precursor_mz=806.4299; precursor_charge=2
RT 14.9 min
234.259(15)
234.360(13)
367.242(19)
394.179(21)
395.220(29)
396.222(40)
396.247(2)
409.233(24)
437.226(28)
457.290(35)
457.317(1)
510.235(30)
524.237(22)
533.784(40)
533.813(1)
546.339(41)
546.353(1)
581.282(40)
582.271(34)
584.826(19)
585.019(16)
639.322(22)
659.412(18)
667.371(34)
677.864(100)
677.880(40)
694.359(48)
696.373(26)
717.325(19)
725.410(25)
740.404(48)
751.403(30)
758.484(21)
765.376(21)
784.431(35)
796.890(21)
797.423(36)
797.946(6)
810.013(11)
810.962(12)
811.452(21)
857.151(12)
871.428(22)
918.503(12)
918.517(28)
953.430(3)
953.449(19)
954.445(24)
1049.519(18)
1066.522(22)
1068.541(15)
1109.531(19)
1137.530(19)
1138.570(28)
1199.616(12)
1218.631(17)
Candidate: no confident match

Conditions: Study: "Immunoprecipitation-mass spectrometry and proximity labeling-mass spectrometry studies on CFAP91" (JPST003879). The sample comes from Mus musculus. The study asks which proteins interact with or lie close to the radial spoke 3 protein CFAP91 in mouse testis and sperm. Testis lysates from wild-type mice and from Cfap91 knockout mice rescued with a CFAP91-BioID2-3xFLAG transgene were immunoprecipitated with anti-FLAG. Sperm from the same genotypes were biotin-labelled and streptavidin pull-downs were analysed by LC-MS/MS. Experimental condition: method: nanoLC-MS/MS, timsTOF Pro. The peptides come from proteins digested with trypsin.